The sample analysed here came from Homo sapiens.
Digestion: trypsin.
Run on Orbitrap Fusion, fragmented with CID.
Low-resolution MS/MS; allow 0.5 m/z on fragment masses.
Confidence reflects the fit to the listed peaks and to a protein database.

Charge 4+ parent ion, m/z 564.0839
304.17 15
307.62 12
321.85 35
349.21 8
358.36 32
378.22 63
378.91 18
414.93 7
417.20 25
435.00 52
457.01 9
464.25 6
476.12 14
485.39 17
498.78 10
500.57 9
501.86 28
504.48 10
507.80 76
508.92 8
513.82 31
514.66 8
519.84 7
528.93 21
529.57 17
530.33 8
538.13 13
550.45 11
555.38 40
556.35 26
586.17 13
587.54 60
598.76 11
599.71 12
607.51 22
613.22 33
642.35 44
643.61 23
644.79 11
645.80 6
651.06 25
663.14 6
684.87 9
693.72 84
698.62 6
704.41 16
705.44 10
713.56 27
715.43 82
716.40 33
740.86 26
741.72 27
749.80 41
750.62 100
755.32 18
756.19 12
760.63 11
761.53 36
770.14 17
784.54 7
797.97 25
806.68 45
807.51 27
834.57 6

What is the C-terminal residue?
Residue: arginine (R).

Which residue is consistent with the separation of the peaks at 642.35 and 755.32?
Taking the difference yields 112.97, in agreement with leucine or isoleucine (L/I), residue mass 113.08.

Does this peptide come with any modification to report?
Modified: yes (a TMT 6/10/11-plex tag on the N-terminus).

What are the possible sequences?
1. [+229.1629]-GQNLLLTNLQTIQGILER (0.99)

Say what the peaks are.
y2 at 304.17 | y3 at 417.20 | y5 at 587.54 | y6 at 715.43 | y6++ at 358.36 | y7++ at 414.93 | y9++ at 529.57 | y10++ at 586.17 | y12++ at 693.72 | y13++ at 749.80 | y14++ at 806.68 | b4 at 642.35 | b5 at 755.32 | b9++ at 598.76 | b10++ at 663.14 | b11++ at 713.56 | b12++ at 770.14 | y6 13C at 716.40

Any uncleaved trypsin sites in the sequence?
No, none.

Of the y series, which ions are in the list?
y2, y3, y5, y6, y7, y9, y10, y12, y13 and y14.

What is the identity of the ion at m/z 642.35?
At m/z 642.35: b4, corresponding to the first 4 residues (GQNL), charge 1+.

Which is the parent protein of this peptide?
Nucleoprotein TPR (TPR, P12270), residues 811 to 828.